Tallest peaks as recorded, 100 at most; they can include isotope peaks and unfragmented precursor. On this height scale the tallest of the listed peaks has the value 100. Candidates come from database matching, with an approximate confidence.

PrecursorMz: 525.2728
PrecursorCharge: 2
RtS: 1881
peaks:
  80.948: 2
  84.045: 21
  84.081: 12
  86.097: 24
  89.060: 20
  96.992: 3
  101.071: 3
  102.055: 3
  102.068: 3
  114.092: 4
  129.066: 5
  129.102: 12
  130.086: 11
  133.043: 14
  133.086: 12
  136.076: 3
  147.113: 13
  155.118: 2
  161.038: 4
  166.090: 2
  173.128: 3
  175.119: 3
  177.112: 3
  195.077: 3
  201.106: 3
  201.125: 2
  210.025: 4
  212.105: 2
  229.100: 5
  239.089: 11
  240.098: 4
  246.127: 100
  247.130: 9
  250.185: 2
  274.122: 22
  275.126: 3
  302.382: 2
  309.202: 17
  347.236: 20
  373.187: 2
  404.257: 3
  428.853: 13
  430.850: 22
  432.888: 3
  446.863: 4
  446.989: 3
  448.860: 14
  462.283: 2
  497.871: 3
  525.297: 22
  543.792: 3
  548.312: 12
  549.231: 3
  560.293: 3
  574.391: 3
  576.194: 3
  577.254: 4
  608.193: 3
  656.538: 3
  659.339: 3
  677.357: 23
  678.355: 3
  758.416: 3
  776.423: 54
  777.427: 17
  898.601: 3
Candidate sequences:
* C[Carbamidomethyl]IVESGGPPK[Label:13C(6)], 99%
Modifications: carbamidomethylation on C1 and a heavy SILAC label on K10
Elemental formula: C38[13C]6H74N12O15S
Monoisotopic mass: 1048.5319 Da
Bonds covered: 6 of 9
Neutral mass: 1048.531 Da
Peak assignments: y2 250.19, y3 347.24, y4 404.26, y6 548.31, y7 677.36, y8 776.42, b2 274.12, b3 373.19, y7-H2O 659.34, y8-H2O 758.42, a1 133.04, a2 246.13, immonium E-H2O 84.05, immonium L/I 86.10, immonium E 102.06, a2 M+1 247.13, b2 M+1 275.13, y7 M+1 678.36, y8 M+1 777.43

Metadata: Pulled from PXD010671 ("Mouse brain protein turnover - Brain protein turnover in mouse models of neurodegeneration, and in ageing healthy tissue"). The biological source of the sample is Mus musculus. Proteins were digested with trypsin. Instrument used: Q Exactive. Fragmentation used: HCD.